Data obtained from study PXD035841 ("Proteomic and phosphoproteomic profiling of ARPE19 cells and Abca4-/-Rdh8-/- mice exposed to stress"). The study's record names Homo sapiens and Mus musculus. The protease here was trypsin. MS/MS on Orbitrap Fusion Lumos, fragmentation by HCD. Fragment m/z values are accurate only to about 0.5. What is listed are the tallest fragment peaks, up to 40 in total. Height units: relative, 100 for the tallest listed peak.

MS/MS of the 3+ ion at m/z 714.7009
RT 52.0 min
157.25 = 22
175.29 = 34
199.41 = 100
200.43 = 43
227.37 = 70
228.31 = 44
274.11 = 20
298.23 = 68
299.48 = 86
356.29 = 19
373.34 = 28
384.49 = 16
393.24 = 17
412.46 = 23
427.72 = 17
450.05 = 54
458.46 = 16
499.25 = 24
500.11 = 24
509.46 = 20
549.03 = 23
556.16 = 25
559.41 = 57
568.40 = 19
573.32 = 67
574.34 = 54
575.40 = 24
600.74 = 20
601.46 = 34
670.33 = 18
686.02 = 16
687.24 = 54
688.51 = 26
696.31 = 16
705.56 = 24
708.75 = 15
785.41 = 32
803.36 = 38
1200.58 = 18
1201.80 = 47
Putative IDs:
  MAKPEEVLVVENDQGEVVR picked at isotope +1 [40%]
  MAKPEEVLVVENDQ(+0.98)GEVVR [35%]
  MAKPEEVLVVEN(+0.98)DQGEVVR [10%]
Neutral mass: 2141.081 Da (M+1 peak)
What each peak is (first sequence): 559.41 -> y5, 450.05 -> b8++, 175.29 -> y1, 785.41 -> b7, 373.34 -> y3, 499.25 -> b9++, 549.03 -> b10++, 157.25 -> y1-H2O or b3-H2O++, 274.11 -> y2, 356.29 -> y3-NH3, 393.24 -> b7++, 708.75 -> parent-H2O+++